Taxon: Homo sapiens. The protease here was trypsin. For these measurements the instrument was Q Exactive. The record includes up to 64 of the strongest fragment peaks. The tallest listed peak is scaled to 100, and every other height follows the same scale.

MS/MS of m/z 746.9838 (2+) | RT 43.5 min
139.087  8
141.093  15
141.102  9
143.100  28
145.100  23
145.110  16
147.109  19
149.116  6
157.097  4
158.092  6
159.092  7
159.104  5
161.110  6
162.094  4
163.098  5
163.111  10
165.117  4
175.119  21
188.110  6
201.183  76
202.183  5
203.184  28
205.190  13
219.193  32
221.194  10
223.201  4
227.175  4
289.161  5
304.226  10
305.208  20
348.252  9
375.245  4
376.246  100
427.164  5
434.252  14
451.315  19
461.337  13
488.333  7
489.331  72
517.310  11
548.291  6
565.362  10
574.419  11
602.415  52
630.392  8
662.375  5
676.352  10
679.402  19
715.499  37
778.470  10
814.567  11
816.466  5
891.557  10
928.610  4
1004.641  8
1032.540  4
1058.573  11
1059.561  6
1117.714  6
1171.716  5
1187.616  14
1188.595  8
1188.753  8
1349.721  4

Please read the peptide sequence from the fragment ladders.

With a charge of 2+, the precursor at m/z 746.9838 amounts to 1491.953 Da as a neutral molecule.

y ladder (C-terminus first), start = water + proton (19.018):
y1 451.315: +432.297 = K(+304.21)
y2 565.362: +114.047 = N
y3 679.402: +114.040 = N
y4 778.470: +99.068 = V
y5 891.557: +113.087 = L/I
y6 1004.641: +113.084 = L/I
y7 1117.714: +113.073 = L/I
Between the last y ion and the whole peptide (MH+): 375.25 = A with the terminal +304.21

b series from the N-terminal end, starting value H+ (1.007):
b1 376.246: +375.239 = A with the terminal +304.21
b2 489.331: +113.085 = L/I
b3 602.415: +113.084 = L/I
b4 715.499: +113.084 = L/I
b5 814.567: +99.068 = V
b6 928.610: +114.043 = N
Interval from the last b ion to the full peptide (MH+ less H2O): 546.34 = a mass that would fit K(+304.21) + N

The spectrum matches (itraq8)-ALILVNNK(itraq8), whose calculated mass is 1491.960 Da. Note that the steps do not separate L from I.

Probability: 0.99
Peak assignments:
451.315 y1 +K(itraq8)
565.362 y2 +N
679.402 y3 +N
778.470 y4 +V
891.557 y5 +L
1004.641 y6 +I
1117.714 y7 +L
376.246 b1 +(itraq8)-A
489.331 b2 +L
602.415 b3 +I
715.499 b4 +L
814.567 b5 +V
928.610 b6 +N
662.375 y3-NH3
348.252 a1
461.337 a2
574.419 a3
227.175 internal LI